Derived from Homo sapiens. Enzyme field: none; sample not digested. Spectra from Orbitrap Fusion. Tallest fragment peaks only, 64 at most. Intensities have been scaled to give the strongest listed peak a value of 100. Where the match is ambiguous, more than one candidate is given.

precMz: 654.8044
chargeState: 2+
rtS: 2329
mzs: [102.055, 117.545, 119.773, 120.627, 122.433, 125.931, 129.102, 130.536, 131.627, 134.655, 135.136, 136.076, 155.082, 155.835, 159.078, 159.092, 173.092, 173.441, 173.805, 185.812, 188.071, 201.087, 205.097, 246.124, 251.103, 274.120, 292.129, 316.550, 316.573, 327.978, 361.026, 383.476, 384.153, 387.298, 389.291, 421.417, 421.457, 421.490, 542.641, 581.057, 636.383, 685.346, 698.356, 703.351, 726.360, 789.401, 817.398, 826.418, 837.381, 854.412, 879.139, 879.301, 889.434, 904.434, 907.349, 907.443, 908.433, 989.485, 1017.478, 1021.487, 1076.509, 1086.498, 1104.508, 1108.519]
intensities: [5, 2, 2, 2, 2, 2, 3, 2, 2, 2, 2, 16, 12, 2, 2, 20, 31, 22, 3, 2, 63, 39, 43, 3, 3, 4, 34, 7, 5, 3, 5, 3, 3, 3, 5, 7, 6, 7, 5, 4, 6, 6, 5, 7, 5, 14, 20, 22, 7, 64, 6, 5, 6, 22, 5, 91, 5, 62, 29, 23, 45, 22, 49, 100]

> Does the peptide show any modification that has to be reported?
The answer is no.

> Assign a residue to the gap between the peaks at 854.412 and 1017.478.
Gap 163.066: tyrosine (Y), residue mass 163.063.

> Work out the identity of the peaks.
y_1 +W: 205.097
y_2 +S: 292.129
y_7: 907.443
y_8 +N: 1021.487
y_9 +S: 1108.519
b_2 +AE: 201.087
b_7: 726.360
b_8 +Q: 854.412
b_9 +Y: 1017.478
b_10 +S: 1104.508
y_2-H2O: 274.120
y_7-H2O: 889.434
b_4-H2O: 384.153
b_8-NH3: 837.381
b_10-H2O: 1086.498
a_2: 173.092
a_7: 698.356
a_8: 826.418
a_9: 989.485
a_10: 1076.509
YS internal: 251.103
PRAQYS internal: 703.351
Imm-E: 102.055
Imm-Y: 136.076
Imm-W: 159.092

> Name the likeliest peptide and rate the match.
1. AESNPRAQYSW, 0.99

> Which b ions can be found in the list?
b2, b7, b8, b9 and b10.